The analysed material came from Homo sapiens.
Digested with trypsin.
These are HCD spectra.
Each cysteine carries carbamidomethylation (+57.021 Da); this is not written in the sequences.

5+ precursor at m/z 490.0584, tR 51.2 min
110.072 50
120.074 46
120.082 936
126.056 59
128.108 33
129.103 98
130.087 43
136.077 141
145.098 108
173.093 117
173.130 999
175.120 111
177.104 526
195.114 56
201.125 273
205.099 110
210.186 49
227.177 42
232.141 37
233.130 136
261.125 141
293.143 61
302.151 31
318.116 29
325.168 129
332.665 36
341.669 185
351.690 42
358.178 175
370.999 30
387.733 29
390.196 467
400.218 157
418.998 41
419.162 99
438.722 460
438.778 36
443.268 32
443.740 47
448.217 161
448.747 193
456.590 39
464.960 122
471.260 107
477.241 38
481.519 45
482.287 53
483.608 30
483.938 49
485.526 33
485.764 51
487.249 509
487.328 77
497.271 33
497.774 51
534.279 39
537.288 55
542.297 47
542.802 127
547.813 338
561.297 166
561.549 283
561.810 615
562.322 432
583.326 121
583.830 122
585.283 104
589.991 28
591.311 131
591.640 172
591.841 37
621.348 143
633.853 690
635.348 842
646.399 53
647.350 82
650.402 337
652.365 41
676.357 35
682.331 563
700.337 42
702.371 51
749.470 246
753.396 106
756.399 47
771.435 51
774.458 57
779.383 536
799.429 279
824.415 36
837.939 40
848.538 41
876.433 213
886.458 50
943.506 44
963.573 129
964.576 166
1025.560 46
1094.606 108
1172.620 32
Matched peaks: 110.072 [Imm-H], 120.082 [Imm-F], 136.077 [Imm-Y], 175.120 [y1], 177.104 [a2], 205.099 [b2], 232.141 [y2], 293.143 [y5^2], 302.151 [b3], 325.168 [y9^3], 332.665 [y6-H2O^2], 341.669 [y6^2], 358.178 [int PPY], 390.196 [y7^2], 438.722 [y8^2], 448.217 [y4], 471.260 [int PPYL], 487.249 [y9^2], 561.810 [b10^2], 585.283 [y5], 591.311 [y16^3], 652.365 [int PPRPGF], 682.331 [y6], 779.383 [y7], 837.939 [y15^2], 876.433 [y8], 886.458 [y16^2], 1025.560 [b9]
Rank 1: GFPPYLPPRPGFFPPPPHSEGR
Certainty: secure, 99%
Mods: none
Formula: C119H164N30O27
Error: +7.1 ppm
Species: Homo sapiens
Measured neutral mass: 2445.256 Da
Residues whose order the peaks leave open: G1-F2, P4-L6, P8-R9, G11-F13, S19-E20